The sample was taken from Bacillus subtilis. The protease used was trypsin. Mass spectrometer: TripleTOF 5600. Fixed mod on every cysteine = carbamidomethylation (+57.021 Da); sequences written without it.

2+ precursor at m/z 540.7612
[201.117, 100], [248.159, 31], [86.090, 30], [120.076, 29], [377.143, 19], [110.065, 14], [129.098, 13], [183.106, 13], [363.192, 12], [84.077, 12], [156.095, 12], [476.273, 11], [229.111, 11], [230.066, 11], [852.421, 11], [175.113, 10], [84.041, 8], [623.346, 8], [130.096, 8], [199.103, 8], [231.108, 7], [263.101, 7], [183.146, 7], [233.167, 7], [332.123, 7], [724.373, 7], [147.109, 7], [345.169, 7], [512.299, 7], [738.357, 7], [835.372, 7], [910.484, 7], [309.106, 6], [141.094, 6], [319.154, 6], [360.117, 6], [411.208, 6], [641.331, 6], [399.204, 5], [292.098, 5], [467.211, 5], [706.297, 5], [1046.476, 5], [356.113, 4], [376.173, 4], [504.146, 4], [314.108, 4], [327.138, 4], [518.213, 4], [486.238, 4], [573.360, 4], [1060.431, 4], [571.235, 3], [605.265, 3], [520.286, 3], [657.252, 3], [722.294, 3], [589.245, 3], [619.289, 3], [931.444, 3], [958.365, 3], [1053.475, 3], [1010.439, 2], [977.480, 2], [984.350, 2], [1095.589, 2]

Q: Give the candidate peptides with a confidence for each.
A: {"DINDFLDTK": 0.99}

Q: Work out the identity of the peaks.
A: {"y2": 248.16, "y3": 363.19, "y4": 476.27, "y5": 623.35, "y7": 852.42, "b5": 605.27}

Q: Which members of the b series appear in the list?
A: b5.

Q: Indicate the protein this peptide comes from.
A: Ribonucleoside-diphosphate reductase subunit alpha (nrdE, P50620), residues 257 to 265.

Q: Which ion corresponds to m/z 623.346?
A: The signal at m/z 623.346 is annotated y5: the last 5 residues (FLDTK), charge 1+.

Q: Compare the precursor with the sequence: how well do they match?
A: The m/z should be 540.7640 in theory, so the error is -5.2 ppm.